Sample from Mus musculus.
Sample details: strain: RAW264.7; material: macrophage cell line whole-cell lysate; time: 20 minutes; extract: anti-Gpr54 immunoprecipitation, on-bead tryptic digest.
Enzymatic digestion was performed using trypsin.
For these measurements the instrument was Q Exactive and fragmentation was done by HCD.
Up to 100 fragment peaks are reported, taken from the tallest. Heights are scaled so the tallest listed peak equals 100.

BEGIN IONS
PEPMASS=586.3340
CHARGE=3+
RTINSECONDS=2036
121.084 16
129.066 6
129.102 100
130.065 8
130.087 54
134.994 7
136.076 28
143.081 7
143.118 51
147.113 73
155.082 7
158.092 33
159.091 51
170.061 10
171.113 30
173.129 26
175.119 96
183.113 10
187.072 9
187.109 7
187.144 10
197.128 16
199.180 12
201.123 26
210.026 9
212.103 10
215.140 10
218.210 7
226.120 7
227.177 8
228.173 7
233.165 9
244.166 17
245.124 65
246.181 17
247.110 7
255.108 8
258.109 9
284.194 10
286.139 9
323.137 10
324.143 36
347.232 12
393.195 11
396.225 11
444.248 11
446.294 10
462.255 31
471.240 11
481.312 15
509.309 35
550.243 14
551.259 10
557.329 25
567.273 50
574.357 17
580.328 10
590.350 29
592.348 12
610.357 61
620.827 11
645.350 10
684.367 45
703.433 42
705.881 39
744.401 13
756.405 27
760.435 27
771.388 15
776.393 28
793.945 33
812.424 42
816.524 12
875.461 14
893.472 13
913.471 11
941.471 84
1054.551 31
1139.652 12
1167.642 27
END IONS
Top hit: AVDRLEQELLKDTVK
Confidence: very high
Other possibilities: n/a
Chemical formula: C76H133N21O26
Theoretical neutral mass: 1755.9731 Da
Error: +4.0 ppm
Share of listed intensity explained: 45%
Bonds covered: 11 of 14
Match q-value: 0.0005
Protein's organism: Mus musculus
Order not shown by the fragments: A1-V2, R4-E6
Ions assigned: y1-H2O 129.10 | y1-NH3 130.09 | a2 143.12 | y1 147.11 | b2 171.11 | y2-H2O 228.17 | y2 246.18 | b3 286.14 | y3 347.23 | y4-H2O 444.25 | y4 462.26 | b8^2+ 471.24 | parent-H2O^3+ 580.33 | y5 590.35 | b6 684.37 | y6 703.43 | b12^2+ 705.88 | b13^2+ 756.41 | y13^2+ 793.95 | b7 812.42 | y7 816.52 | a8 913.47 | b8 941.47 | b9 1054.55 | b10 1167.64